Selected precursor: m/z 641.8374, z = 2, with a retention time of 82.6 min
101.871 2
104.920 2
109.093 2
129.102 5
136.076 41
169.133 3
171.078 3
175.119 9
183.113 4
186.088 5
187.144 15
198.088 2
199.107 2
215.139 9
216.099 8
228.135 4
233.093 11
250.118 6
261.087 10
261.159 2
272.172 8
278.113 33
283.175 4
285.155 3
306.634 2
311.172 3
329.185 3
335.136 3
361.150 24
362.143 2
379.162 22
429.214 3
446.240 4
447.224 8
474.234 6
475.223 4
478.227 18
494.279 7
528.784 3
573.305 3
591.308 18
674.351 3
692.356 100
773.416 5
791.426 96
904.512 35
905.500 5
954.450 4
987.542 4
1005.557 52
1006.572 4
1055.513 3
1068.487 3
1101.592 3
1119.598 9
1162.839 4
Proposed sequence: YNTLVTISSER
Estimated confidence: very high, 99%
Modifications: none
Formula: C55H91N15O20
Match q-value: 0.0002
From protein: COX3 mRNA-specific translational activator PET494 (PET494, P07390)
Observed mass: 1281.660 Da
Order taken from the database: S8-E10
Peak annotations:
101.871 2 unknown
104.920 2 unknown
109.093 2 unknown
129.102 5 unknown
136.076 41 imm. Y
169.133 3 unknown
171.078 3 unknown
175.119 9 y1
183.113 4 unknown
186.088 5 unknown
187.144 15 int(TL-CO)
198.088 2 int(NT-H2O)
199.107 2 unknown
215.139 9 int(TL)
216.099 8 int(NT)
228.135 4 unknown
233.093 11 unknown
250.118 6 a2
261.087 10 b2-NH3
261.159 2 unknown
272.172 8 unknown
278.113 33 b2
283.175 4 unknown
285.155 3 unknown
306.634 2 unknown
311.172 3 unknown
329.185 3 unknown
335.136 3 unknown
361.150 24 b3-H2O
362.143 2 unknown
379.162 22 b3
429.214 3 unknown
446.240 4 unknown
447.224 8 unknown
474.234 6 b4-H2O
475.223 4 b4-NH3
478.227 18 y4
494.279 7 y9-H2O^2
528.784 3 unknown
573.305 3 b5-H2O
591.308 18 b5
674.351 3 b6-H2O
692.356 100 b6
773.416 5 y7-H2O
791.426 96 y7
904.512 35 y8
905.500 5 unknown
954.450 4 unknown
987.542 4 y9-H2O
1005.557 52 y9
1006.572 4 unknown
1055.513 3 unknown
1068.487 3 unknown
1101.592 3 y10-H2O
1119.598 9 y10
1162.839 4 unknown

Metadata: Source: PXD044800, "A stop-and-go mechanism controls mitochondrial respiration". Taxonomy: Saccharomyces cerevisiae. Recorded for this sample: material: mitochondria. Protein digestion was performed with trypsin. Instrument = Orbitrap Exploris 480.